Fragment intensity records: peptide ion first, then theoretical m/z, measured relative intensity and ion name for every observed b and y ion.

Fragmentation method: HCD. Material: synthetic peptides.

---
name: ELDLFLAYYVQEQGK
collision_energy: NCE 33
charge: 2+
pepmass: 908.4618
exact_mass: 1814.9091
mz_array: [147.113, 204.134, 243.134, 332.193, 358.161, 461.235, 471.245, 589.294, 618.313, 688.362, 731.397, 802.435, 851.426, 965.498, 1014.489, 1085.526, 1128.561, 1198.610, 1345.679, 1458.763, 1573.790]
intensity_array: [4, 22, 19, 37, 92, 45, 32, 59, 31, 54, 7, 7, 67, 2, 83, 100, 1, 70, 37, 5, 6]
assignment: ["y1", "y2", "b2", "y3", "b3", "y4", "b4", "y5", "b5", "y6", "b6", "b7", "y7", "b8", "y8", "y9", "b9", "y10", "y11", "y12", "y13"]

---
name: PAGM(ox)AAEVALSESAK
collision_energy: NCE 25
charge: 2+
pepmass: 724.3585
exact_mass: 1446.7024
mz_array: [147.113, 169.097, 218.150, 226.119, 305.182, 373.154, 434.225, 444.191, 515.228, 521.257, 634.341, 640.314, 644.271, 675.832, 705.378, 743.339, 804.446, 927.460, 933.489, 1004.526, 1075.563, 1279.620, 1301.604, 1350.657]
intensity_array: [51, 94, 25, 42, 32, 80, 14, 60, 49, 50, 33, 13, 31, 25, 100, 40, 70, 36, 70, 79, 74, 55, 14, 18]
assignment: ["y1", "b2", "y2", "b3", "y3", "b4", "y4", "b5", "b6", "y5", "y6", "y13^2", "b7", "y14^2", "y7", "b8", "y8", "b10", "y9", "y10", "y11", "y13", "b14", "y14"]

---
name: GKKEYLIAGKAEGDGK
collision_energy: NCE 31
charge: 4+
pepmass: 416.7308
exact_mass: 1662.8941
mz_array: [147.113, 186.124, 204.134, 278.143, 288.635, 303.666, 314.219, 315.838, 319.161, 352.682, 360.208, 376.183, 381.193, 387.233, 416.712, 443.261, 452.269, 473.254, 480.779, 493.600, 505.225, 529.796, 544.827, 576.262, 606.325, 673.377, 675.849, 704.357, 719.409, 761.379, 832.416, 945.500, 960.551]
intensity_array: [5, 24, 44, 1, 1, 2, 3, 2, 2, 11, 11, 14, 31, 1, 100, 6, 1, 33, 1, 1, 12, 3, 1, 34, 10, 1, 1, 4, 18, 12, 9, 1, 1]
assignment: ["y1", "b2", "y2", "y9^3", "y6^2", "b5^2", "b3", "y10^3", "y3", "y7^2", "b6^2", "y4", "y8^2", "b11^3", "y9^2", "b4", "b8^2", "y10^2", "b9^2", "y14^3", "y5", "y11^2", "b10^2", "y6", "b5", "b13^2", "y13^2", "y7", "b6", "y8", "y9", "y10", "b9"]

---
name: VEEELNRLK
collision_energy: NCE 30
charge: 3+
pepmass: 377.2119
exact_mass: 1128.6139
mz_array: [147.113, 229.118, 260.197, 265.674, 322.216, 358.161, 386.737, 416.298, 451.259, 515.780, 530.341, 643.425, 772.468, 901.510]
intensity_array: [39, 28, 14, 6, 30, 2, 19, 21, 33, 38, 100, 95, 84, 8]
assignment: ["y1", "b2", "y2", "y4^2", "y5^2", "b3", "y6^2", "y3", "y7^2", "y8^2", "y4", "y5", "y6", "y7"]

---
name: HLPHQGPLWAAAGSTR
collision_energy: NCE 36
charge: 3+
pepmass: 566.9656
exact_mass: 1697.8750
mz_array: [175.119, 243.135, 251.150, 276.167, 307.164, 335.675, 348.203, 384.201, 420.220, 440.743, 485.262, 491.257, 515.277, 533.783, 562.294, 569.301, 613.320, 633.331, 670.342, 676.347, 819.411, 880.479, 932.495, 1029.548, 1086.569, 1214.628]
intensity_array: [18, 2, 65, 4, 10, 45, 2, 23, 34, 22, 16, 49, 2, 7, 89, 7, 11, 100, 16, 4, 61, 17, 13, 14, 18, 8]
assignment: ["y1", "b4^2", "b2", "y2", "b5^2", "b6^2", "b3", "b7^2", "y4", "b8^2", "b4", "y5", "y10^2", "b9^2", "y6", "b10^2", "b5", "y7", "b6", "y13^2", "y8", "b8", "y9", "y10", "y11", "y12"]

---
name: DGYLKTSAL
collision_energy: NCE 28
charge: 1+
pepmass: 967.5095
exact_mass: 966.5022
mz_array: [336.119, 449.203, 519.314, 577.298, 632.398, 678.346, 765.378, 795.461, 836.415, 852.483]
intensity_array: [100, 42, 42, 14, 15, 57, 23, 3, 38, 15]
assignment: ["b3", "b4", "y5", "b5", "y6", "b6", "b7", "y7", "b8", "y8"]

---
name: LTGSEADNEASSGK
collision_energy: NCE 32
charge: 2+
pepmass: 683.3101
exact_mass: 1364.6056
mz_array: [147.113, 204.134, 215.139, 272.160, 291.166, 359.193, 378.198, 449.235, 488.235, 504.217, 547.733, 559.272, 576.244, 578.278, 626.768, 674.299, 692.321, 807.348, 878.385, 1007.428, 1094.460, 1151.481, 1252.529]
intensity_array: [5, 9, 49, 2, 17, 6, 23, 24, 4, 3, 4, 2, 4, 11, 20, 13, 25, 49, 71, 35, 19, 100, 19]
assignment: ["y1", "y2", "b2", "b3", "y3", "b4", "y4", "y5", "b5", "y10^2", "y11^2", "b6", "y12^2", "y6", "y13^2", "b7", "y7", "y8", "y9", "y10", "y11", "y12", "y13"]